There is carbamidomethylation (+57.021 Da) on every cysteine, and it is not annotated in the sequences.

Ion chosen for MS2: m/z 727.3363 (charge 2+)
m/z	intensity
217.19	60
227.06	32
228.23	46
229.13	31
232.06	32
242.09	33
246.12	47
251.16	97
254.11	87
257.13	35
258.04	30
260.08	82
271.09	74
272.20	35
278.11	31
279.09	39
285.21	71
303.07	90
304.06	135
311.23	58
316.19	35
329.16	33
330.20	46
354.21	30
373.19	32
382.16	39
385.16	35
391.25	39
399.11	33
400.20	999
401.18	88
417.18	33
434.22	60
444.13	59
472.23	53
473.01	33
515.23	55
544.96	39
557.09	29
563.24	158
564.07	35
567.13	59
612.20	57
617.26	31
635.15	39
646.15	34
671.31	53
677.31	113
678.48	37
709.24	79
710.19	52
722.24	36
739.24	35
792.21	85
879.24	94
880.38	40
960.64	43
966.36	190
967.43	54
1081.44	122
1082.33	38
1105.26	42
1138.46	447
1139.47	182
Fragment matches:
246.12	y2 +VK
303.07	y3 +G
400.20	y4 +P
563.24	y5 +Y
677.31	y6 +N
792.21	y7 +D
879.24	y8 +S
966.36	y9 +S
1081.44	y10 +D
1138.46	y11 +G
635.15	y12++ +M
316.19	b3 +ALM
373.19	b4 +G
285.21	y3-H2O
382.16	y4-H2O
557.09	b6-H2O
401.18	y4 iso1
564.07	y5 iso1
678.48	y6 iso1
880.38	y8 iso1
967.43	y9 iso1
1082.33	y10 iso1
1139.47	y11 iso1
Best match: ALMGDSSDNYPGVK
Assignment confidence: very high, 99%
Molecular formula: C61H96N16O23S; Theoretical neutral mass: 1452.6555 Da; Error: +1.8 ppm; Matched intensity: 60%; Protein match: 5'-3' exonuclease (ypcP, P54161); Species: Bacillus subtilis; Observed mass: 1452.658 Da; Order not shown by the fragments: A1-L2, V13-K14

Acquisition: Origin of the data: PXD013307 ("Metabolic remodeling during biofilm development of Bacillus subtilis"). Species sampled: Bacillus subtilis subsp. subtilis NCIB 3610 = ATCC 6051 = DSM 10. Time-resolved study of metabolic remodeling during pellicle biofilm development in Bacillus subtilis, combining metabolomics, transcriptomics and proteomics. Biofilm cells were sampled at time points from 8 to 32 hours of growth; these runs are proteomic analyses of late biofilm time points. Protein cleavage by trypsin. Fragmented by HCD. Fragment tolerance: 0.5 m/z.